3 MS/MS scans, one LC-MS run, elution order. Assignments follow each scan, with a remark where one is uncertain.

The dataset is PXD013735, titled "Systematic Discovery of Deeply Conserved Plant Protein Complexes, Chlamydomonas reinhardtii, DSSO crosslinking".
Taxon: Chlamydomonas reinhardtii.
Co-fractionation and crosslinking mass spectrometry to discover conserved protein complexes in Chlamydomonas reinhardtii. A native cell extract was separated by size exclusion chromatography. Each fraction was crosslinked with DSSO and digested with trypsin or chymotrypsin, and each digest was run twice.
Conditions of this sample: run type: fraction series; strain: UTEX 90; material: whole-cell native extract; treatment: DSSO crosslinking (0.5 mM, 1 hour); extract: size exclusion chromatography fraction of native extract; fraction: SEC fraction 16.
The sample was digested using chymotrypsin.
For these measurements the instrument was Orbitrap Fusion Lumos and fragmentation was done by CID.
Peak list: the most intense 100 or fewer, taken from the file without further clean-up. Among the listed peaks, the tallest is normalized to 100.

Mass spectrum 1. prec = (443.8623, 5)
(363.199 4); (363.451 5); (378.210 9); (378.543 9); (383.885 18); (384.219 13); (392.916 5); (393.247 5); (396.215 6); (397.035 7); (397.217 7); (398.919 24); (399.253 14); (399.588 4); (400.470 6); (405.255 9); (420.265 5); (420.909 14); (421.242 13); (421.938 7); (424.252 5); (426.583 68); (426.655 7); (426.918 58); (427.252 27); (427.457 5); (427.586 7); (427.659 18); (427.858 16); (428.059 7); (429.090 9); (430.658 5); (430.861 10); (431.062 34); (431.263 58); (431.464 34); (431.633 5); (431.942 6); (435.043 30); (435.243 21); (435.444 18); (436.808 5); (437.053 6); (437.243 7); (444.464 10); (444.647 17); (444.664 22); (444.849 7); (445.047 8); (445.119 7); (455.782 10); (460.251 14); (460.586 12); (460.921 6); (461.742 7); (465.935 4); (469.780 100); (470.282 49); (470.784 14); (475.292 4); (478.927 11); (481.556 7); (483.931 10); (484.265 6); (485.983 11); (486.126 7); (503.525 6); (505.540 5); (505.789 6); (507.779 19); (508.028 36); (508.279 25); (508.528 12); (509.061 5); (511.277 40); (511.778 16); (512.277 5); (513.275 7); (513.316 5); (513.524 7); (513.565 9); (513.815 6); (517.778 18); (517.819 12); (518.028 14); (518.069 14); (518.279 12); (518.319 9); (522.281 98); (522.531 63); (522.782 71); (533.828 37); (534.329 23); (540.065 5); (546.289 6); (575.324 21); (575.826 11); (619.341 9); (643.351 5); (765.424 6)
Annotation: 383.885 (y9+++), 384.219 (y9+++ iso1), 397.217 (y6++), 398.919 (b10+++), 399.253 (b10+++ iso1), 399.588 (b10+++ iso2), 405.255 (b7++), 426.583 (y10+++), 426.918 (y10+++ iso1), 427.252 (y10+++ iso2), 427.586 (y10+++ iso3), 431.062 (parent-CH4SO^5), 431.263 (parent-CH4SO^5 iso1), 431.464 (parent-CH4SO^5 iso2), 431.942 (b11+++), 461.742 (y7++), 469.780 (b8++), 470.282 (b8++ iso1), 470.784 (b8++ iso2), 511.277 (y8++), 511.778 (y8++ iso1), 512.277 (y8++ iso2), 533.828 (b9++), 534.329 (b9++ iso1), 575.324 (y9++), 575.826 (y9++ iso1)
Best match: RLVRNGLEKKVEKSRKQM[Oxidation] (70%)

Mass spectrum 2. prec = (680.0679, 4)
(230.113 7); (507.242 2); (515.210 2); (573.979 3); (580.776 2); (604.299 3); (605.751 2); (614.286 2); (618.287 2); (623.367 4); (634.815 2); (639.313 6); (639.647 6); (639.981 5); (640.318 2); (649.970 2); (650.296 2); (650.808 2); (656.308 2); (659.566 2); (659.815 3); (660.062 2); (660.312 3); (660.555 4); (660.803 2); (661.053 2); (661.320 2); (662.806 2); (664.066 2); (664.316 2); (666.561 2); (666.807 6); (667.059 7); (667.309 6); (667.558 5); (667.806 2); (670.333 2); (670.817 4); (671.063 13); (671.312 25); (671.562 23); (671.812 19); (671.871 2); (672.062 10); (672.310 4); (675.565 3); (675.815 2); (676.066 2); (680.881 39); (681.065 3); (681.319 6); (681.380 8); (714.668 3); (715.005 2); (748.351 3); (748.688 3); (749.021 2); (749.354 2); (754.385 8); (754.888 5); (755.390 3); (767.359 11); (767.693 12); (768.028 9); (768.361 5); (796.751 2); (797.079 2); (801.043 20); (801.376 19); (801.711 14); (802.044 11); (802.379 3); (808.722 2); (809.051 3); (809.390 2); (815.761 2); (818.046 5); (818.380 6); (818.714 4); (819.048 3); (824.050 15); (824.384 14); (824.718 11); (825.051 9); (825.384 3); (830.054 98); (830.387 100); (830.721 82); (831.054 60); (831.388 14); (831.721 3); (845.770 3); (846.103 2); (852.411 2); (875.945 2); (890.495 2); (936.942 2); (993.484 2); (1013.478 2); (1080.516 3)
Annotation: 230.113 (b2), 605.751 (b11++), 664.066 (parent-CH4SO++++), 664.316 (parent-CH4SO++++ iso1), 675.565 (parent-H2O++++), 675.815 (parent-NH3++++), 676.066 (parent-NH3++++ iso1), 714.668 (y19+++), 715.005 (y19+++ iso1), 748.351 (y20+++), 748.688 (y20+++ iso1), 749.021 (y20+++ iso2), 749.354 (y20+++ iso3), 754.385 (y14++), 754.888 (y14++ iso1), 755.390 (y14++ iso2), 767.359 (y21+++), 767.693 (y21+++ iso1), 768.028 (y21+++ iso2), 768.361 (y21+++ iso3), 801.043 (y22+++), 801.376 (y22+++ iso1), 801.711 (y22+++ iso2), 802.044 (y22+++ iso3), 830.054 (y23+++), 830.387 (y23+++ iso1), 830.721 (y23+++ iso2), 831.054 (y23+++ iso3)
Best match: TQSTGTC[Carbamidomethyl]NRGM[Oxidation]PGPGERIATGRSFY (90%)
PTMs: carbamidomethylation on C7 and oxidation on M11
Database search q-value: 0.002
Source protein: Peptidase C1A papain C-terminal domain-containing protein (CHLRE_01g010832v5, A0A2K3E5G0)
Position in protein: 328-352

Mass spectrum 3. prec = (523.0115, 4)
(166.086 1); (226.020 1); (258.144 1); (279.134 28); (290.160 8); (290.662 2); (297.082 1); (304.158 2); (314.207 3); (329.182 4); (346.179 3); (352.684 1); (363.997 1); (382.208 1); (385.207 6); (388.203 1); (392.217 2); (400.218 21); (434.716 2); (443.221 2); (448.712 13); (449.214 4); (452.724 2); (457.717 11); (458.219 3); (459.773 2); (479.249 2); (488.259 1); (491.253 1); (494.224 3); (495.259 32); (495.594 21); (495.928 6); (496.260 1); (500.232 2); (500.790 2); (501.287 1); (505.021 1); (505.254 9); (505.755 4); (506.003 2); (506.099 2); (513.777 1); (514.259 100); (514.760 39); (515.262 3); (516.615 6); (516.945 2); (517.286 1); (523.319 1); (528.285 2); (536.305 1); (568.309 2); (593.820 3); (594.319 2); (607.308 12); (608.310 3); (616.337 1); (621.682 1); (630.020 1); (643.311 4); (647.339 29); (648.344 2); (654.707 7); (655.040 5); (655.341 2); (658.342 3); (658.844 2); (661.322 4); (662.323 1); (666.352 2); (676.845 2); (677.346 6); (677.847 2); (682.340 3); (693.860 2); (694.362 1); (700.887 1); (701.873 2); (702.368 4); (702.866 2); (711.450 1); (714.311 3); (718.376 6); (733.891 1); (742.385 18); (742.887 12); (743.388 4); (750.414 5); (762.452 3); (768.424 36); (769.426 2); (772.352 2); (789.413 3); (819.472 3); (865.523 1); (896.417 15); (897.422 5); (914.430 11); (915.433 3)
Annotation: 329.182 (b4), 382.208 (b5-H2O), 400.218 (b5), 528.285 (b7), 643.311 (b8), 772.352 (b9), 896.417 (b11-H2O), 897.422 (b11-H2O iso1), 914.430 (b11), 915.433 (b11 iso1)
Best match: LGASAGADEAAIGGGGMGGGVLEGL via the M+2 peak (90%)
PTMs: none
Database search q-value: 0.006